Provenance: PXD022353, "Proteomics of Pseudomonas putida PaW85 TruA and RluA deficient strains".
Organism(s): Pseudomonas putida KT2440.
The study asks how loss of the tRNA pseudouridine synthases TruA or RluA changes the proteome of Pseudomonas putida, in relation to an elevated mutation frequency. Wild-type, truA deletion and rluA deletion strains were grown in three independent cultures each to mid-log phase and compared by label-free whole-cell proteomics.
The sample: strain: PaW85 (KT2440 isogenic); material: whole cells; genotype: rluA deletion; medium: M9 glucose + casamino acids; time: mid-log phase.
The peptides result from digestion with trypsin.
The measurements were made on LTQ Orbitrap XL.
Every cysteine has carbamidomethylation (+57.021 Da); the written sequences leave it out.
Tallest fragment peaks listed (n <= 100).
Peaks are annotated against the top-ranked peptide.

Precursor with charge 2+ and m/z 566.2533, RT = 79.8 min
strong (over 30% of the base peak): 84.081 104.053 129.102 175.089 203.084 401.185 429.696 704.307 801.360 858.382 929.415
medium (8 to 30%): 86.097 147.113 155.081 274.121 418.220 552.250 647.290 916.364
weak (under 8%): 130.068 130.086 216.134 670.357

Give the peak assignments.
mz,ion
104.053,immonium M
155.081,int. GP
175.089,a2
203.084,b2
274.121,b3
401.185,y8(2+)
418.220,y3
429.696,y9(2+)
647.290,y6
704.307,y7
801.360,y8
858.382,y9
929.415,y10

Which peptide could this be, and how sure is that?
MAAGPGGGDWGR (near certain)

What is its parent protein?
Ribosomal RNA small subunit methyltransferase A (rsmA, Q88QT6), residues 145 to 156.